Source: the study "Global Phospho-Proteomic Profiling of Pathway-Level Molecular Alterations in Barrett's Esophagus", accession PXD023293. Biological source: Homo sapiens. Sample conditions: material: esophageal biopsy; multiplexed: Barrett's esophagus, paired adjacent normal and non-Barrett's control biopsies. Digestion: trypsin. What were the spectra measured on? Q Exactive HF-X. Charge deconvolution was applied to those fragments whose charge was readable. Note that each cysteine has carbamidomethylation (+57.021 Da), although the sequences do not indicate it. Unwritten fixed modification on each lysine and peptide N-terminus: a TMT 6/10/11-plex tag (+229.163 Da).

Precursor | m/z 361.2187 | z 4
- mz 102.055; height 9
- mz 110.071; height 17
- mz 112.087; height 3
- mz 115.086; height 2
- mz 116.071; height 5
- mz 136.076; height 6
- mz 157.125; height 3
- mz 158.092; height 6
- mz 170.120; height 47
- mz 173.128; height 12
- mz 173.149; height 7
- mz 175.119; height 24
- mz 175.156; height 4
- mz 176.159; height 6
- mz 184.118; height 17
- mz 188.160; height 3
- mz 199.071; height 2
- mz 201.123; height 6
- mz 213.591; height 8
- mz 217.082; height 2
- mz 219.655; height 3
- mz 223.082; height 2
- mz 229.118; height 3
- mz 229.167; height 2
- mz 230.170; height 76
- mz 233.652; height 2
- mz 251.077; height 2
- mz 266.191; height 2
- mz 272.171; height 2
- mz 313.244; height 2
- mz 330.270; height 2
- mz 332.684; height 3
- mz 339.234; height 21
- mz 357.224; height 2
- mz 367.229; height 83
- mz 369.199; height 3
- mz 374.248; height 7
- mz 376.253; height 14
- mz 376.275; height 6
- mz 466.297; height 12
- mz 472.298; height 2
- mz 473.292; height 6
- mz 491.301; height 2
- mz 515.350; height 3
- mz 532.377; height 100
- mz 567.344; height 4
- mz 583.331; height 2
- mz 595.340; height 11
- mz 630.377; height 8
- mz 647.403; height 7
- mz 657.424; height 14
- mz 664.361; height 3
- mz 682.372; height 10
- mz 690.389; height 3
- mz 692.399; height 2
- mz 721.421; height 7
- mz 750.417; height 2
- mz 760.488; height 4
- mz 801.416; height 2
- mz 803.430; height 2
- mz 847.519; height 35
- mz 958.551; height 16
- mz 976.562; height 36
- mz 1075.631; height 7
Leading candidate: HVESIDKR, very high
Mods: only the fixed ones; Share of listed intensity explained: 76%; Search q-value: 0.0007; Measured neutral mass: 1440.846 Da; Residues the ladder does not order: none
Fragment assignments: 102.055 Imm-E | 110.071 Imm-H | 112.087 Imm-R-NH3 | 158.092 y1-NH3 | 173.128 internal SI-CO | 175.119 y1 | 184.118 b1^2+ | 199.071 internal ES-H2O | 201.123 internal SI | 217.082 internal ES | 229.118 internal VE | 230.170 whole tag | 233.652 b2^2+ | 332.684 b4-H2O^2+ | 339.234 a1 | 367.229 b1 | 466.297 b2 | 473.292 internal DK | 515.350 y2-NH3 | 532.377 y2 | 567.344 a3 | 595.340 b3 | 630.377 y3-NH3 | 647.403 y3 | 664.361 b4-H2O | 682.372 b4 | 760.488 y4 | 847.519 y5 | 958.551 y6-H2O | 976.562 y6 | 1075.631 y7